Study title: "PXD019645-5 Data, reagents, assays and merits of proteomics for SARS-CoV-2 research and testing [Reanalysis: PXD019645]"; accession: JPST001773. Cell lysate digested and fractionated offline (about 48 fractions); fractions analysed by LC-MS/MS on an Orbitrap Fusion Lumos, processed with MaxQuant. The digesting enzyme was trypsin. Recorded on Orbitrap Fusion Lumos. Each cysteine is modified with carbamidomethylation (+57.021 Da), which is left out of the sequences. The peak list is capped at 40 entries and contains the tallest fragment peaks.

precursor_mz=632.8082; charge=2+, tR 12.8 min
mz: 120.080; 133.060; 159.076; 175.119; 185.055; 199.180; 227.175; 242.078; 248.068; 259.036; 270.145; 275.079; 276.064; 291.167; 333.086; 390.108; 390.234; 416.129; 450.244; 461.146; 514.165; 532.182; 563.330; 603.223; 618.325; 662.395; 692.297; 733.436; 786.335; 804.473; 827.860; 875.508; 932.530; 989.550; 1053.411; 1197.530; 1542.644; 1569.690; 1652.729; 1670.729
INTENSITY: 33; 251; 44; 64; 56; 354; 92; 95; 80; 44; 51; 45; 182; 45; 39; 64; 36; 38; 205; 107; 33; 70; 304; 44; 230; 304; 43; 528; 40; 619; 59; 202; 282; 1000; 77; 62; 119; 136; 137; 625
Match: DCGGAAAVLGAFR - 0.99
Calculated monoisotopic mass: 1263.6030 Da
Error: -0.9 ppm
Backbone bonds with an ion: 9 of 12
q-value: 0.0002
Precursor neutral mass: 1263.602 Da
Order taken from the database: D1-C2, G10-F12
Annotated peaks: 120.080 -> Imm-F, 175.119 -> y1, 248.068 -> a2, 275.079 -> internal CGG, 276.064 -> b2, 333.086 -> b3, 390.108 -> b4, 450.244 -> y4, 461.146 -> b5, 532.182 -> b6, 563.330 -> y5, 603.223 -> b7, 662.395 -> y6, 733.436 -> y7, 804.473 -> y8, 875.508 -> y9, 932.530 -> y10, 989.550 -> y11